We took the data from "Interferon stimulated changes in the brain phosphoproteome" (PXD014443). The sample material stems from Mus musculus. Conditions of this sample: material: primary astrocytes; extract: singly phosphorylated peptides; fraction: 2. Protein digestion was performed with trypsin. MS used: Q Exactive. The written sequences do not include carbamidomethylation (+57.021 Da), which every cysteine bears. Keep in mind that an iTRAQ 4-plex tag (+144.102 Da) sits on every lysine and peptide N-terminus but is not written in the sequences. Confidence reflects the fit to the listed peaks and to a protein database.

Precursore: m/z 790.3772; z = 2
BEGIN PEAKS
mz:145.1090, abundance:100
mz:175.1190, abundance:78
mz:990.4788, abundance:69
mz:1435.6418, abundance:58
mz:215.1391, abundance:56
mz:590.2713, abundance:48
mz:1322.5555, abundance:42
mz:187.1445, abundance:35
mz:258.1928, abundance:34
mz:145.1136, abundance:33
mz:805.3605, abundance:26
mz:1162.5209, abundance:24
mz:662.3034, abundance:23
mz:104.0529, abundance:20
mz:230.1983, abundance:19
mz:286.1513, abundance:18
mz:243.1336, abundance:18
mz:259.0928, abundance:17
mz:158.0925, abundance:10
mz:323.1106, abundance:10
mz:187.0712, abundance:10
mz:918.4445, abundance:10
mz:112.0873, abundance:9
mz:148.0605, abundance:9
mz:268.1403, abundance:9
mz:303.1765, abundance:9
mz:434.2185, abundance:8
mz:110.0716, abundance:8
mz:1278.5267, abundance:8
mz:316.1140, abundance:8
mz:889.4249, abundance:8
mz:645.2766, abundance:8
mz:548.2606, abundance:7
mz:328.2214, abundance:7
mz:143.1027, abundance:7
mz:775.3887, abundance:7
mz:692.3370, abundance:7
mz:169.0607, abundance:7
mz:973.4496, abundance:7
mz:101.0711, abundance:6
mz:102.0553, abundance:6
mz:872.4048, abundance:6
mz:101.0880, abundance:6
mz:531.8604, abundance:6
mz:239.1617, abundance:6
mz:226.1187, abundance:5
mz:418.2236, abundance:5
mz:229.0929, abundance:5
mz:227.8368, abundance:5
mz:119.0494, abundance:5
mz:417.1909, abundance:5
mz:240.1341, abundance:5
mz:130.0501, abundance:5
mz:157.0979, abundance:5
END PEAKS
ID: LCGDTNLNNMQR (prob. 99%)
PTMs: only the fixed ones; Precursor mass error: +2.2 ppm; Organism: Mus musculus; Precursor neutral mass: 1578.740 Da; Order not fixed by the main ion series: G3-D4
Peak identities: 101.0711 (Q immonium), 104.0529 (M immonium), 112.0873 (R-NH3 immonium), 145.1090 (tag ion), 158.0925 (y1-NH3), 175.1190 (y1), 229.0929 (int. NN), 230.1983 (a1), 258.1928 (b1), 286.1513 (y2-NH3), 303.1765 (y2), 417.1909 (y3-NH3), 418.2236 (b2), 434.2185 (y3), 548.2606 (y4), 590.2713 (b4), 645.2766 (y5-NH3), 662.3034 (y5), 775.3887 (y6), 805.3605 (b6), 872.4048 (y7-NH3), 889.4249 (y7), 918.4445 (b7), 973.4496 (y8-NH3), 990.4788 (y8), 1162.5209 (y10), 1322.5555 (y11)